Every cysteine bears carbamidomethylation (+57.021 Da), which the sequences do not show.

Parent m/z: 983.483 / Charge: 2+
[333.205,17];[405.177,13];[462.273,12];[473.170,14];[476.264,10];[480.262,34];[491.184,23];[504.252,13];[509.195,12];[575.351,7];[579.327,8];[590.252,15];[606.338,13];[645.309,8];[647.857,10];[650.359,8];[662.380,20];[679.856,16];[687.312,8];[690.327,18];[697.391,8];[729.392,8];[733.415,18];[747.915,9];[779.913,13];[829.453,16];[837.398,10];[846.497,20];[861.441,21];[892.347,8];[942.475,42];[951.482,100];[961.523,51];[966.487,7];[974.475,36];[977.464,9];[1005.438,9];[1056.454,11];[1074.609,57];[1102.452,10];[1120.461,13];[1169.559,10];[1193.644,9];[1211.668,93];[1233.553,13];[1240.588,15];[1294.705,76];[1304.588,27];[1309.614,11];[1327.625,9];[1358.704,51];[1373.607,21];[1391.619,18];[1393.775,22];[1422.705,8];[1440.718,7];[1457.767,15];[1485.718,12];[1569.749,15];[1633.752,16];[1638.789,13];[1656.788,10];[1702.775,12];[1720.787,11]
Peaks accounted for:
662.380 → y6
733.415 → y7
846.497 → y8
961.523 → y9
1074.609 → y10
1211.668 → y11
606.338 → y11^2+
1358.704 → y12
679.856 → y12^2+
1457.767 → y13
729.392 → y13^2+
779.913 → y14^2+
861.441 → y15^2+
509.195 → b4
892.347 → b7
1005.438 → b8
1120.461 → b9
1233.553 → b10
1304.588 → b11
1391.619 → b12
1633.752 → b14
1720.787 → b15
1193.644 → y11-H2O
1294.705 → y12-CH4SO
647.857 → y12-CH4SO^2+
1393.775 → y13-CH4SO
697.391 → y13-CH4SO^2+
747.915 → y14-CH4SO^2+
491.184 → b4-H2O
590.252 → b5-H2O
1102.452 → b9-H2O
1169.559 → b10-CH4SO
1240.588 → b11-CH4SO
1327.625 → b12-CH4SO
1373.607 → b12-H2O
687.312 → b12-H2O^2+
1569.749 → b14-CH4SO
1656.788 → b15-CH4SO
1702.775 → b15-H2O
951.482 → precursor-CH4SO^2+
974.475 → precursor-H2O^2+
Potential peptides:
#1 EDYTVM(ox)HLDLASLESVK [confident, 99%]
Mods: oxidation on M6
Formula: C85H136N20O31S
Intensity explained: 75%
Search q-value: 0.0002

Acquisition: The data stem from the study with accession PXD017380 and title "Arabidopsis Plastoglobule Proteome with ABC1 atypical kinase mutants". Sample origin: Arabidopsis thaliana. Experimental condition: strain: Col-0; time: 2.5 weeks growth; medium: soil, 16 hour photoperiod. Proteolysis: trypsin. Spectrometer: Q Exactive.